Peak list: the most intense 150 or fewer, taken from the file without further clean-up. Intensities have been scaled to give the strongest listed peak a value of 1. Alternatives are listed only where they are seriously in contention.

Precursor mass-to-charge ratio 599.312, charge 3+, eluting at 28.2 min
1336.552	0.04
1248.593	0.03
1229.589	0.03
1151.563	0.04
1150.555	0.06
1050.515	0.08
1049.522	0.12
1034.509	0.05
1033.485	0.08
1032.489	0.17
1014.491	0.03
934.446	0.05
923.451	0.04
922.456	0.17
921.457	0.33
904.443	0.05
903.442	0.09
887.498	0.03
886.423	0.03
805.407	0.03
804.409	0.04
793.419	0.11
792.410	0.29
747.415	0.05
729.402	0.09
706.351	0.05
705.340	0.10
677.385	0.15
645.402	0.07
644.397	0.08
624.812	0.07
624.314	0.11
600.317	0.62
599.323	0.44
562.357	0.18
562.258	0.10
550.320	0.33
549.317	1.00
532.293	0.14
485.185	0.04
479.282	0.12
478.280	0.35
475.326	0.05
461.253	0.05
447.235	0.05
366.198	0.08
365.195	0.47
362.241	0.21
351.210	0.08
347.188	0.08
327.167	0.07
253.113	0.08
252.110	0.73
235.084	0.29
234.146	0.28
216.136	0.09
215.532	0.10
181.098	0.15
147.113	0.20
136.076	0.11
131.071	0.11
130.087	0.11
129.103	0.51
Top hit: NHILAPTQEDDSIKSK (prob. 99%)
Formula: C76H126N22O28; Calculated monoisotopic mass: 1794.9112 Da; Share of listed intensity explained: 74%; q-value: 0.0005; Species: Plasmodium falciparum; Precursor neutral mass: 1794.914 Da
Peak assignments: {"147.113": "y1 +K", "234.146": "y2 +S", "362.241": "y3 +K", "475.326": "y4 +I", "562.357": "y5 +S", "677.385": "y6 +D", "792.410": "y7 +D", "921.457": "y8 +E", "1049.522": "y9 +Q", "1150.555": "y10 +T", "624.314": "y11^2+ +P", "252.110": "b2 +NH", "365.195": "b3 +I", "478.280": "b4 +L", "549.317": "b5 +A", "747.415": "b7 +PT", "129.103": "y1-H2O", "130.087": "y1-NH3", "216.136": "y2-H2O", "903.442": "y8-H2O", "1032.489": "y9-NH3", "235.084": "b2-NH3", "347.188": "b3-H2O", "461.253": "b4-NH3", "532.293": "b5-NH3", "729.402": "b7-H2O", "327.167": "internal-PTQ", "253.113": "b2 isotope", "366.198": "b3 isotope", "479.282": "b4 isotope", "550.320": "b5 isotope", "624.812": "y11^2+ isotope", "793.419": "y7 isotope", "904.443": "y8-H2O isotope", "922.456": "y8 isotope", "1033.485": "y9-NH3 isotope", "1151.563": "y10 isotope"}

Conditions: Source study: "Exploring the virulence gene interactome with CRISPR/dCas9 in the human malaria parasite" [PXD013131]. Material from Plasmodium falciparum 3D7 was analysed. The sample: strain: 3D7. Digest: trypsin. The peptide ions were fragmented by HCD; the mass spectrometer was Q Exactive HF-X.